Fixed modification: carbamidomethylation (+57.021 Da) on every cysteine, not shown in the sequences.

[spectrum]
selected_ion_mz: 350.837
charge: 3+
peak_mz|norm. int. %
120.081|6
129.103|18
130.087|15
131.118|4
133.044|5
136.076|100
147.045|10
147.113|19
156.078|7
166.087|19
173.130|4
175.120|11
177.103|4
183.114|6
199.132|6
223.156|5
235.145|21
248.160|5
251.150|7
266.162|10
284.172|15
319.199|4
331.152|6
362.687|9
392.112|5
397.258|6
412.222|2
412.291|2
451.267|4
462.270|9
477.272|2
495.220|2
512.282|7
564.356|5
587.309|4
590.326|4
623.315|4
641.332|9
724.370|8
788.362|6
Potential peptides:
- YVM[+15.9949]EDIHK: 99%
Calculated monoisotopic mass: 1049.4852 Da
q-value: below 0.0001
Observed mass: 1049.489 Da
Peak annotations: 136.076 [immonium Y], 235.145 [a2], 147.113 [y1], 129.103 [y1-H2O], 284.172 [y2], 130.087 [y1-NH3], 266.162 [y2-H2O], 641.332 [y5], 251.150 [internal IH], 512.282 [y4], 199.132 [y3²⁺], 397.258 [y3], 788.362 [y6], 392.112 [internal M[+15.9949]ED], 223.156 [internal IH-CO], 623.315 [y5-H2O], 495.220 [internal EDIH]

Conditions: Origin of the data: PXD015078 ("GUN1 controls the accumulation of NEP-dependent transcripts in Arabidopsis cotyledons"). The sample was obtained from Arabidopsis thaliana. Sample conditions: strain: Col-0; genotype: wild type; material: seedlings (cotyledons); treatment: none (no lincomycin); time: 6 days after sowing; extract: soluble protein fraction. Proteins were digested with trypsin. Which instrument? Q Exactive.